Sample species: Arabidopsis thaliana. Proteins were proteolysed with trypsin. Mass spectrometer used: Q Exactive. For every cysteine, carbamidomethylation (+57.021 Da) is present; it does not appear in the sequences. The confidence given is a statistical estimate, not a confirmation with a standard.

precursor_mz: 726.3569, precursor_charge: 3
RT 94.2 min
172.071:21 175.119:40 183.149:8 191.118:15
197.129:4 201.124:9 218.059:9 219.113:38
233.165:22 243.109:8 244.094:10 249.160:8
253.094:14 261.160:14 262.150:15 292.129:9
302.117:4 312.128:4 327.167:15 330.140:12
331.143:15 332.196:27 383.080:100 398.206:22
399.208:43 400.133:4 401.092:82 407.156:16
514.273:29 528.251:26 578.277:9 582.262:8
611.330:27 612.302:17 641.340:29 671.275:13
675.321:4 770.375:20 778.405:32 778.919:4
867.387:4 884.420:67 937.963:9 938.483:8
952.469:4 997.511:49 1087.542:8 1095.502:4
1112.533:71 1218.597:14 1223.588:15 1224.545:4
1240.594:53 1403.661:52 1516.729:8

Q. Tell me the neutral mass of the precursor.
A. The expression (m/z − 1.00728) × 3 evaluates to 2176.049 Da.

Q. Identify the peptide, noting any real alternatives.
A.
1. AGNSLAFLYQDINELEHSR (99%)

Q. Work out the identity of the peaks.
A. 172.071 is int GN | 175.119 is y1+ | 191.118 is int AF-CO | 201.124 is int SL | 219.113 is int AF | 233.165 is int FL-CO | 243.109 is b3+ | 244.094 is int QD | 261.160 is int FL | 262.150 is y2+ | 292.129 is int YQ | 312.128 is b4-H2O+ | 330.140 is b4+ | 332.196 is int LAF | 399.208 is y3+ | 407.156 is int YQD | 528.251 is y4+ | 641.340 is y5+ | 770.375 is y6+ | 867.387 is y7-NH3+ | 884.420 is y7+ | 997.511 is y8+ | 1095.502 is y9-NH3+ | 1112.533 is y9+ | 1223.588 is y10-NH3+ | 1240.594 is y10+ | 1403.661 is y11+ | 1516.729 is y12+

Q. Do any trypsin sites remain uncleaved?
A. It has none.

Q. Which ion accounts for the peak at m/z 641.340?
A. Assignment for m/z 641.340: y5+, i.e. the last 5 residues (LEHSR), charge 1+.

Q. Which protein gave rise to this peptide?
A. ceramide glucosyltransferase (AT9943_LOCUS7168, A0A7G2EAA4), residues 61 to 79; it is shared, with other genes numbering 2.